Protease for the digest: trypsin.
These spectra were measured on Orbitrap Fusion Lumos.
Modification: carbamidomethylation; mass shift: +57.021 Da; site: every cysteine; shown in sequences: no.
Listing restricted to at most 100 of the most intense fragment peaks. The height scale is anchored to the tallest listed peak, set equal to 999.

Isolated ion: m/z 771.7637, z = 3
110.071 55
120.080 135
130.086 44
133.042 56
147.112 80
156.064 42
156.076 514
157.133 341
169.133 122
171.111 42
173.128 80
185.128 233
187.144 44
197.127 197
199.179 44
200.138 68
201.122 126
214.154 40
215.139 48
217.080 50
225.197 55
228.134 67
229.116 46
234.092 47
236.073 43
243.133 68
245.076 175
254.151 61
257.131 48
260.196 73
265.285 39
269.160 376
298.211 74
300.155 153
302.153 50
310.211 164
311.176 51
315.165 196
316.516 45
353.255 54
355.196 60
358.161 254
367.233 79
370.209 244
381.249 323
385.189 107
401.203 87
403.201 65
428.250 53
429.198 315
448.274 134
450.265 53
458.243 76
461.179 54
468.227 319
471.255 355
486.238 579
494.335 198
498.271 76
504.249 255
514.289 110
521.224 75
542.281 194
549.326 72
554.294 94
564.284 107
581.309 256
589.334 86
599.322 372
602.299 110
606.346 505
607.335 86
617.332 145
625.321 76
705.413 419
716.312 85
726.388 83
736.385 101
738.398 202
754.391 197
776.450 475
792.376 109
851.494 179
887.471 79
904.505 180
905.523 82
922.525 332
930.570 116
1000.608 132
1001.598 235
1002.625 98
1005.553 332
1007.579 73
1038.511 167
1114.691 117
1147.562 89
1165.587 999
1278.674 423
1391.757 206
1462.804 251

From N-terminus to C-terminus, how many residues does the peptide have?
A total of 22 residues.

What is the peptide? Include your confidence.
AIDELPVIALLCTQAVGTSTIK
Confidence in the match: 99%

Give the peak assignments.
130.09 (y1-NH3) | 133.04 (imm(C(cam))) | 147.11 (y1) | 157.13 (a2) | 185.13 (b2) | 228.13 (int AVG) | 260.20 (y2) | 298.21 (int IAL) | 300.16 (b3) | 310.21 (int LPV) | 358.16 (int IDE) | 381.25 (int PVIA) | 401.20 (a4) | 429.20 (b4) | 448.27 (y4) | 458.24 (int ALLC) | 461.18 (int CTQA) | 494.34 (int PVIAL) | 514.29 (a5) | 542.28 (b5) | 549.33 (y5) | 606.35 (y6) | 705.41 (y7) | 738.40 (b7) | 776.45 (y8) | 851.49 (b8) | 887.47 (y9-NH3) | 904.51 (y9) | 922.53 (b9) | 1005.55 (y10) | 1007.58 (y19(2+)) | 1147.56 (y11-H2O) | 1165.59 (y11) | 1278.67 (y12) | 1391.76 (y13) | 1462.80 (y14)

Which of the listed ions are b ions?
b2, b3, b4, b5, b7, b8 and b9.